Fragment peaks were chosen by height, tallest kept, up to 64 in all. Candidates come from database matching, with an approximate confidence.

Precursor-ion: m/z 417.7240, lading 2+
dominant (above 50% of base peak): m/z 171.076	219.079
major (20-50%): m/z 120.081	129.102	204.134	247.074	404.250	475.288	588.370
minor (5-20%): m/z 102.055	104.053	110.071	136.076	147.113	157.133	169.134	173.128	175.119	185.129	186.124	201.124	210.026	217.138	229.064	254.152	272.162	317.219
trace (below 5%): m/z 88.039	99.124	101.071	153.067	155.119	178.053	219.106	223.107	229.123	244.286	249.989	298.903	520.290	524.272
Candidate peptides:
1) DMLASLGK (secure)
Modified residues: none
Calculated monoisotopic mass: 833.4317 Da
Error: +2.1 ppm
Observed mass: 833.433 Da
Residues the ladder does not order: D1-M2
Fragment ions: 147.113 -> y1, 204.134 -> y2, 317.219 -> y3, 404.250 -> y4, 475.288 -> y5, 588.370 -> y6, 247.074 -> b2, 129.102 -> y1-18, 186.124 -> y2-18, 229.064 -> b2-18, 88.039 -> a1, 219.079 -> a2, 157.133 -> LA-28 internal, 173.128 -> SL-28 internal, 185.129 -> LA internal, 201.124 -> SL internal, 272.162 -> LAS internal, 104.053 -> imm. M

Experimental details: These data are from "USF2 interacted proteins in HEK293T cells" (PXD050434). Sampled organism(s): Homo sapiens. Experimental condition: strain: HEK293T; material: cells; genotype: overexpression of GFP-USF2; treatment: GFP-Trap pull-down (bait GFP-USF2); extract: GFP-Trap eluate. Digestion protease: trypsin. Instrument and fragmentation method: Orbitrap Exploris 240, HCD.